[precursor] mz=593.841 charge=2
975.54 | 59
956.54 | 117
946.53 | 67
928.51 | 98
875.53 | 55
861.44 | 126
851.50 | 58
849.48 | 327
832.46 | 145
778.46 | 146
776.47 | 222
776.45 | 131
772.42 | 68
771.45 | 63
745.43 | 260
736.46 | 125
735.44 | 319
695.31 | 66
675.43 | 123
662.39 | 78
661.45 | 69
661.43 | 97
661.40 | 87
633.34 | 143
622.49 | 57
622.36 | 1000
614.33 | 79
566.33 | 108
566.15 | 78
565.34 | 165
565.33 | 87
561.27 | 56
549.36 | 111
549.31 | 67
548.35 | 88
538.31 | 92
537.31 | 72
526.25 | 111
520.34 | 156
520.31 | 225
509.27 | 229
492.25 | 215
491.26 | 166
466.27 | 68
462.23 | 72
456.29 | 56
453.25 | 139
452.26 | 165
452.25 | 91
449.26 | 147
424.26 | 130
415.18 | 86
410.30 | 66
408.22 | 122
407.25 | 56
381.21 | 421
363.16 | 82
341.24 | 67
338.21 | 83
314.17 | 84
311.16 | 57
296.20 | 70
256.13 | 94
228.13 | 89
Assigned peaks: 381.21 y3 +SFK | 509.27 y4 +Q | 622.36 y5 +L | 735.44 y6 +L | 849.48 y7 +N | 338.21 b3 +[Gln->pyro-Glu]-QLL | 452.25 b4 +N | 565.33 b5 +L | 491.26 y4-H2O | 492.25 y4-NH3 | 832.46 y7-NH3 | 661.40 b6-NH3 | 424.26 a4
Ranking:
- [Gln->pyro-Glu]-QLLNLLQSFK - 0.45
- [Gln->pyro-Glu]-QLLNLIQSFK - 0.45
Observed mass: 1185.667 Da

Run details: Species of origin: Adineta vaga. Sample details: material: whole animal soluble protein extract. Proteolytic enzyme: trypsin. The data come from timsTOF Pro.